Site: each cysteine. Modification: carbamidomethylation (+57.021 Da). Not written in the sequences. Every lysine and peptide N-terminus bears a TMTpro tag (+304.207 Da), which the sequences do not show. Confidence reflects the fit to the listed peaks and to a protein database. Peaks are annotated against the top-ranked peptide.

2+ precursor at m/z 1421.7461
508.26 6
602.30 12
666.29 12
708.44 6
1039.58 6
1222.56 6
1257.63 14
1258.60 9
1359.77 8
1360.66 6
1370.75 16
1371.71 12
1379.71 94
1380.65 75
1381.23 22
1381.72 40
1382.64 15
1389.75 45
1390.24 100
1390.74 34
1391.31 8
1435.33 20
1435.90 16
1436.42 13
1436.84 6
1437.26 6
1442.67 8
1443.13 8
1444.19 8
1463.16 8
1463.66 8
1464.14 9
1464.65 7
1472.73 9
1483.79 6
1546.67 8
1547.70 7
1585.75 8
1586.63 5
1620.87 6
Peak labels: 508.26: y2; 666.29: b3; 708.44: y4; 1039.58: y7; 1222.56: b8; 1257.63: y9; 1258.60: y9 isotope; 1359.77: b9; 1360.66: b9 isotope; 1370.75: y10; 1371.71: y10 isotope; 1472.73: b10; 1483.79: y11; 1585.75: b11; 1586.63: b11 isotope; 1620.87: y12
Likeliest peptide: M(ox)VN(deam)GQEELHIISMETTSIGK (fairly confident, 85%)
Modifications: oxidation on M1 and deamidation on N3; Share of listed intensity explained: 19%; Bonds covered: 8 of 19

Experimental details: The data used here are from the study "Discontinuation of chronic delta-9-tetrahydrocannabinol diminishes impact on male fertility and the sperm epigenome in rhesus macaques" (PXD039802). Derived from Macaca mulatta. Conditions of this sample: run type: fraction series; material: seminal fluid; mixed conditions: pre-THC, moderate THC, heavy THC and post-discontinuation samples plus pooled reference. Digested with trypsin. The instrument in this experiment was Orbitrap Fusion. MS2 resolution: low (0.5 m/z tolerance).